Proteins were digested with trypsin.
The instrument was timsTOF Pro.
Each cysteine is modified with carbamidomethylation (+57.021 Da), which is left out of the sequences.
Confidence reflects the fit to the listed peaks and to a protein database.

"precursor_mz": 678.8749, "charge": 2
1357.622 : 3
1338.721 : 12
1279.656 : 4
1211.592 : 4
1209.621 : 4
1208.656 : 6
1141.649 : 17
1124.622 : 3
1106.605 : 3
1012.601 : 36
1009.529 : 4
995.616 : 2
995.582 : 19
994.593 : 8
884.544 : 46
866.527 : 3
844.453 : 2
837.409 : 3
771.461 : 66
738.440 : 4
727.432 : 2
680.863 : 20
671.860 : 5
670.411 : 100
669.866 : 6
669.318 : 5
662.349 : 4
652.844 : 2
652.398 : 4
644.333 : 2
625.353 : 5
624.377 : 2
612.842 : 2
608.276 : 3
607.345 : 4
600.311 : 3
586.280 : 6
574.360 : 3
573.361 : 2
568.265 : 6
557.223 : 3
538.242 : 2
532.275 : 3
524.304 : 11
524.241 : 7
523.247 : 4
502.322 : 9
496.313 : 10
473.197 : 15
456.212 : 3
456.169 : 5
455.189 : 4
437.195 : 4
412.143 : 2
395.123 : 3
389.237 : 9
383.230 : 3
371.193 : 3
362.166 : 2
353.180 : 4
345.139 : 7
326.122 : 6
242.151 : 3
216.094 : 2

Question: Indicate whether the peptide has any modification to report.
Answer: None to report.

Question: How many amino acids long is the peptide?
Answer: 12 residues long.

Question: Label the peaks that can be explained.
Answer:
m/z 389.24: y3 +LEK
m/z 502.32: y4 +I
m/z 573.36: y5 +A
m/z 670.41: y6 +P
m/z 771.46: y7 +T
m/z 884.54: y8 +L
m/z 1012.60: y9 +Q
m/z 1141.65: y10 +E
m/z 216.09: b2 +NT
m/z 345.14: b3 +E
m/z 473.20: b4 +Q
m/z 586.28: b5 +L
m/z 652.40: y6-H2O
m/z 866.53: y8-H2O
m/z 994.59: y9-H2O
m/z 995.58: y9-NH3
m/z 1124.62: y10-NH3
m/z 612.84: y11-H2O^2+
m/z 455.19: b4-H2O
m/z 456.17: b4-NH3
m/z 568.27: b5-H2O
m/z 669.32: b6-H2O
m/z 837.41: b8-H2O
m/z 669.87: p-H2O^2+
m/z 242.15: internal QL
m/z 353.18: internal EQL-H2O
m/z 371.19: internal EQL
m/z 383.23: internal LTPA
m/z 524.30: internal PAILE

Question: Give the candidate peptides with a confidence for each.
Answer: NTEQLTPAILEK (prob. 99%)

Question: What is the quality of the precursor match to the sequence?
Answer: The calculated m/z equals 678.8721; accordingly, the error equals +4.1 ppm.

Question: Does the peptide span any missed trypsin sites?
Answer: No missed sites.

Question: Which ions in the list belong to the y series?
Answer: y3, y4, y5, y6, y7, y8, y9 and y10.

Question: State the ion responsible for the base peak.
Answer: The peak at m/z 670.411 is assigned to y6, which represents the last 6 residues (PAILEK), charge 1+.